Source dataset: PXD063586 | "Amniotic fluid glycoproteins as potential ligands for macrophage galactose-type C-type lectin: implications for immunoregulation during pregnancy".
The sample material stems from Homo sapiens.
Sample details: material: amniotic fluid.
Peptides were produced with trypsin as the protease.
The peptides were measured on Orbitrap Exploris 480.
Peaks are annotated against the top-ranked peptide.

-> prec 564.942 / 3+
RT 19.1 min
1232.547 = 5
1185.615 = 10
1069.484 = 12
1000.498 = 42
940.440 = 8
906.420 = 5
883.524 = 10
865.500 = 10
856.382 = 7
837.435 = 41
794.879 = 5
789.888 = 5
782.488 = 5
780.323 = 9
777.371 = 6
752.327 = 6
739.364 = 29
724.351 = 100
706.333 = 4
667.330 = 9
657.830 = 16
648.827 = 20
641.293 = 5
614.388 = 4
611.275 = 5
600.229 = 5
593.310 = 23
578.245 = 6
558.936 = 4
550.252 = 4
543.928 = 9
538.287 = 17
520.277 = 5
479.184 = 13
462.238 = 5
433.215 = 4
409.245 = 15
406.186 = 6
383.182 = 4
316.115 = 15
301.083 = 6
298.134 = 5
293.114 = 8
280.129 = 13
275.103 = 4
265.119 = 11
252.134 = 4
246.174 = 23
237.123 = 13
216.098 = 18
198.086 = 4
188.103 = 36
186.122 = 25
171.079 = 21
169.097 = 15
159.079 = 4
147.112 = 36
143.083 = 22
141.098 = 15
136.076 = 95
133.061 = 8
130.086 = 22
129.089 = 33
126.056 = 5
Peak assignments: 147.112 = y(1), 409.245 = y(3), 538.287 = y(4), 667.330 = y(5), 724.351 = y(6), 837.435 = y(7), 1000.498 = y(8), 1185.615 = y(9), 593.310 = y(9)^2, 657.830 = y(10)^2, 739.364 = y(11)^2, 789.888 = y(12)^2, 216.098 = b(2), 856.382 = b(6), 130.086 = y(1)-17, 520.277 = y(4)-18, 648.827 = y(10)-18^2, 198.086 = b(2)-18, 188.103 = a(2), 558.936 = precursor-18^3, 237.123 = internal TY-28, 265.119 = internal TY, 275.103 = internal YE-18, 293.114 = internal YE, 316.115 = internal GEE, 641.293 = internal YEK[+57.0215]Y, 136.076 = immonium Y
Proposed peptides:
- NTYEK[+57.0215]YLGEEYVK 90%
PTMs: carbamidomethylation on K5; Chemical formula: C77H113N17O26; Explained intensity: 64%; Bond coverage: 11 of 12; Protein match: Serotransferrin (TF, P02787); Residues: 664-676; Protein's organism: Homo sapiens; Precursor neutral mass: 1691.804 Da; Order not fixed by the main ion series: Y11-V12